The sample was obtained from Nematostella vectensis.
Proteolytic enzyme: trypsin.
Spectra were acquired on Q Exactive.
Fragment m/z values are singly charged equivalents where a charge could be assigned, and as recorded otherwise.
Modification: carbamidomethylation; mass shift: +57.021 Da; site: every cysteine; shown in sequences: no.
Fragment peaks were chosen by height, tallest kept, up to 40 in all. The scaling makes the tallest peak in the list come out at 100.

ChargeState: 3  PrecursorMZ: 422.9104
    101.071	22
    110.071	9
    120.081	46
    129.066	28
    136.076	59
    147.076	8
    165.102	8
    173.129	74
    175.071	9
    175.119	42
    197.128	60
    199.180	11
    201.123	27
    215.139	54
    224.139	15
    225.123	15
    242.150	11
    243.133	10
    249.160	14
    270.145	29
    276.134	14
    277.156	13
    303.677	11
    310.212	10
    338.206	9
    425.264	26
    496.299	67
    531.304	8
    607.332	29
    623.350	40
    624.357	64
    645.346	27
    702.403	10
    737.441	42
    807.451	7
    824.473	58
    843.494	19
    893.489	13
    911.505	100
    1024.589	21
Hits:
1) EILSSLQALHR (99%)
Formula: C55H95N17O17 | Monoisotopic mass: 1265.7092 Da | Error: +0.1 ppm | Intensity explained: 63% | Bonds covered: 8 of 10 | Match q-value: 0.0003 | Protein match: Ferritin (NEMVEDRAFT_v1g123261, A7SM22) | Taxon: Nematostella vectensis | Precursor neutral mass: 1265.709 Da
Fragment matches: 101.071 imm. Q, 110.071 imm. H, 147.076 internal SS-28, 173.129 internal LS-28, 175.071 internal SS, 175.119 y1, 201.123 internal LS, 215.139 a2, 225.123 b2-18, 242.150 internal LQ, 243.133 b2, 338.206 b3-18, 425.264 y3, 496.299 y4, 607.332 y5-17, 624.357 y5, 737.441 y6, 807.451 y7-17, 824.473 y7, 893.489 y8-18, 911.505 y8, 1024.589 y9